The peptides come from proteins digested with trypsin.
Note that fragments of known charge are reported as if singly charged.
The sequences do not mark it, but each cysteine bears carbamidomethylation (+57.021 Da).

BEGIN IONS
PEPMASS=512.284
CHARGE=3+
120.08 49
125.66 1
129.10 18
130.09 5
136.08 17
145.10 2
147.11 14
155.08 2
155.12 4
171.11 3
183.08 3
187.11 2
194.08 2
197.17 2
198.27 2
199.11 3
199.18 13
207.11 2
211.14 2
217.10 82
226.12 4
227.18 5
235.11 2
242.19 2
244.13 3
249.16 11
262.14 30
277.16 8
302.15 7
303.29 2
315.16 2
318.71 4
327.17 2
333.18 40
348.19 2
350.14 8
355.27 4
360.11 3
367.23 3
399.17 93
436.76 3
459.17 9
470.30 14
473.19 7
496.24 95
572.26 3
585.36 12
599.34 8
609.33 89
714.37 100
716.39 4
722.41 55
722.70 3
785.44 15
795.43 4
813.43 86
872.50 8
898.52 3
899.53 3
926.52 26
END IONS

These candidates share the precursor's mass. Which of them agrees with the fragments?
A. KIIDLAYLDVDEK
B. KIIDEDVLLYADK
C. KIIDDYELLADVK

Option B, KIIDEDVLLYADK. b and y ions matched: 4 for A, 13 for B and 4 for C.

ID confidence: 99%
Peak labels: y1-H2O = 129.10; y1-NH3 = 130.09; Y immonium = 136.08; y1 = 147.11; internal II-CO = 199.18; internal YA-CO = 207.11; internal II = 227.18; internal YA = 235.11; b2 = 242.19; y2-H2O = 244.13; internal LY-CO = 249.16; y2 = 262.14; internal LY = 277.16; y3-H2O = 315.16; y3 = 333.18; internal LYA = 348.19; internal YAD = 350.14; b3 = 355.27; internal DED = 360.11; internal DEDV = 459.17; b4 = 470.30; internal IDED = 473.19; y4 = 496.24; b5 = 599.34; y5 = 609.33; b6 = 714.37; y6 = 722.41; a7 = 785.44; b7-H2O = 795.43; b7 = 813.43; a8 = 898.52; a8 M+1 = 899.53; b8 = 926.52